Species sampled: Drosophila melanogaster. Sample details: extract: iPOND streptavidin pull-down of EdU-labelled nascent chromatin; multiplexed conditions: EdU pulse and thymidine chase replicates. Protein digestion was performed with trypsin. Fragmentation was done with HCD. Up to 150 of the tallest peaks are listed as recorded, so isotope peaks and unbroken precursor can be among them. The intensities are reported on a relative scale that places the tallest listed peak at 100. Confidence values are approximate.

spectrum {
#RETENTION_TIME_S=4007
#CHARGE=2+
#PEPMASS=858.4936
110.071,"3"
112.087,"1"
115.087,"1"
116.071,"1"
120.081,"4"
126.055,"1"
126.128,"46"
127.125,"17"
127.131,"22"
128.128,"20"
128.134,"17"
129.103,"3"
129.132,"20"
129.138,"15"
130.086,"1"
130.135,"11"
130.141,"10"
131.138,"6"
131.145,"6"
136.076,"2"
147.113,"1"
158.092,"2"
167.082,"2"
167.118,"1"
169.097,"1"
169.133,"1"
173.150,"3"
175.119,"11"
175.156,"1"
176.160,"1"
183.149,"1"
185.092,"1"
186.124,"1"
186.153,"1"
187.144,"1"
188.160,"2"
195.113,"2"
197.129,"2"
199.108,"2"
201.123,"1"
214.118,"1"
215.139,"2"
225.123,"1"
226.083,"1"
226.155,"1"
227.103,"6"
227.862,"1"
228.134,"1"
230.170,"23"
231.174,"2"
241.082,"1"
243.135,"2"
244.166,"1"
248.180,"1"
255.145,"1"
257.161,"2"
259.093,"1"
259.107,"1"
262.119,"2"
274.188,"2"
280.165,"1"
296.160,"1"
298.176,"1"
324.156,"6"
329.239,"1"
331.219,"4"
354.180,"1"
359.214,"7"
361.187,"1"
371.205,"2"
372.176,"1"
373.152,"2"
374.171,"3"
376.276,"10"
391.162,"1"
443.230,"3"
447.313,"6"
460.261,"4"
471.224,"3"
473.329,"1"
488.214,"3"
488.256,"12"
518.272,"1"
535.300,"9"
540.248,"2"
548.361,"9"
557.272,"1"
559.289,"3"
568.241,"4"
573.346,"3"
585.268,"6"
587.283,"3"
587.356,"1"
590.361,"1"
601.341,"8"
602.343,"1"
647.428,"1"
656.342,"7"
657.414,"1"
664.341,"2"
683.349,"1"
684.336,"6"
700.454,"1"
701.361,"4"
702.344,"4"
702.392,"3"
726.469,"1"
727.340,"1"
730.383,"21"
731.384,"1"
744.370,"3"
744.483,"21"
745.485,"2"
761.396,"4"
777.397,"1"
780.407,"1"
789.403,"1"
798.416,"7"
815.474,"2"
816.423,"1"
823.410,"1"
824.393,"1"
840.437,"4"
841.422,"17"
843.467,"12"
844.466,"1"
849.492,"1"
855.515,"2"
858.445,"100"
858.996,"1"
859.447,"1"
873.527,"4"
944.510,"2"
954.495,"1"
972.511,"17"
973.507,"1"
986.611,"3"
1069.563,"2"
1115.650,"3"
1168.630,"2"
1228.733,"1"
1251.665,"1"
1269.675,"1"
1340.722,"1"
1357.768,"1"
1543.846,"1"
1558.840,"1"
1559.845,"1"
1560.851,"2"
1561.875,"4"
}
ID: (tmt)-EELELEPVTAK(tmt), very high, 99%
Mass error: -1.9 ppm
Bonds covered: 10 of 10
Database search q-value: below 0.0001
Protein: Homeotic protein female sterile (fs(1)h, P13709)
Species: Drosophila melanogaster
Neutral mass: 1714.973 Da
Order taken from the database: none
Identified fragments: 126.128 (reporter ion), 127.125 (reporter ion), 127.131 (reporter ion), 128.128 (reporter ion), 128.134 (reporter ion), 129.132 (reporter ion), 129.138 (reporter ion), 130.135 (reporter ion), 130.141 (reporter ion), 131.138 (reporter ion), 131.145 (reporter ion), 169.133 (internal-PV-CO), 197.129 (internal-PV), 199.108 (internal-EP-CO), 201.123 (internal-VT), 215.139 (internal-EL-CO), 225.123 (internal-EL-H2O), 227.103 (internal-EP), 230.170 (whole tag), 231.174 (whole tag M+1), 243.135 (internal-EL), 280.165 (internal-PVT-H2O), 298.176 (internal-PVT), 331.219 (a(1)), 359.214 (b(1)), 372.176 (internal-ELE), 376.276 (y(1)), 447.313 (y(2)), 460.261 (a(2)), 488.256 (b(2)), 548.361 (y(3)), 573.346 (a(3)), 601.341 (b(3)), 602.343 (b(3) M+1), 647.428 (y(4)), 702.392 (a(4)), 726.469 (y(5)-H2O), 730.383 (b(4)), 731.384 (b(4) M+1), 744.483 (y(5)), 745.485 (y(5) M+1), 815.474 (a(5)), 843.467 (b(5)), 844.466 (b(5) M+1), 849.492 (precursor-H2O^2), 855.515 (y(6)-H2O), 873.527 (y(6)), 944.510 (a(6)), 954.495 (b(6)-H2O), 972.511 (b(6)), 973.507 (b(6) M+1), 986.611 (y(7)), 1069.563 (b(7)), 1115.650 (y(8)), 1168.630 (b(8)), 1228.733 (y(9)), 1251.665 (b(9)-H2O), 1269.675 (b(9)), 1340.722 (b(10)), 1357.768 (y(10))